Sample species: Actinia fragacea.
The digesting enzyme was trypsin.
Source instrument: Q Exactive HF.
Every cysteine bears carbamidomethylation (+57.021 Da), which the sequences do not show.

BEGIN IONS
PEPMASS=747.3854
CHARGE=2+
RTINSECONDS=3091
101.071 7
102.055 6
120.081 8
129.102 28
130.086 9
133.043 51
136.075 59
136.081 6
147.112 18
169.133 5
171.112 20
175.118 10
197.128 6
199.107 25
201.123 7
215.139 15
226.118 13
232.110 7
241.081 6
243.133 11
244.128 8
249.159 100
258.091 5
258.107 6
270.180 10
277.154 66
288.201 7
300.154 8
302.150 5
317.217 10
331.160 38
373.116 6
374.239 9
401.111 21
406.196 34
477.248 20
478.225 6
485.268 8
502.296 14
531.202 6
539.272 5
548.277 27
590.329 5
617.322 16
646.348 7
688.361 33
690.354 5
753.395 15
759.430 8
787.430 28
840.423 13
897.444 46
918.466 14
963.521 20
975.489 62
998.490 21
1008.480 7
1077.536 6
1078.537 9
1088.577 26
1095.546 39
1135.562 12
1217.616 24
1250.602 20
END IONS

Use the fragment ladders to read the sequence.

The neutral mass is 1492.756 Da for the 2+ precursor at m/z 747.3854.

The y ions, taken from the C-terminus, build up from water plus a proton (19.018):
y1 147.112: +128.094 = K
y3 374.239: +227.127 = a gap that may be A + R, or L/I + N, or Q + V (this step gives no order)
y4 502.296: +128.057 = Q
y5 617.322: +115.026 = D
y6 688.361: +71.039 = A
y7 787.430: +99.069 = V
y8 918.466: +131.036 = M
y9 975.489: +57.023 = G
y10 1088.577: +113.088 = L/I
y11 1217.616: +129.039 = E
MH+ minus the last y ion: 276.15 = a gap that may be L/I + Y (this step gives no order)

b ladder, starting at 1.007 for a proton, read from the N-terminus:
b2 277.154: +276.147 = a gap that may be L/I + Y (this step gives no order)
b3 406.196: +129.042 = E

Together the steps give (276.147 Da)ELGMVADQ(227.127 Da)K, with each open stretch written as its mass. L is written for L/I.

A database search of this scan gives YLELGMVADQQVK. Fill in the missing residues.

The gap of 276.147 is YL, calculated 276.147.
The gap of 227.127 is QV, calculated 227.127.
Calculated mass 1492.760 Da; observed 1492.756 Da.

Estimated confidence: 0.99
Explained peaks: 101.071 immonium Q, 102.055 immonium E, 129.102 y1-18, 130.086 y1-17, 136.075 immonium Y, 147.112 y1, 171.112 internal LG, 215.139 internal LE-28, 243.133 internal LE, 249.159 a2, 277.154 b2, 300.154 internal ELG, 302.150 internal LGM, 374.239 y3, 406.196 b3, 485.268 y4-17, 502.296 y4, 617.322 y5, 688.361 y6, 787.430 y7, 918.466 y8, 975.489 y9, 1088.577 y10, 1217.616 y11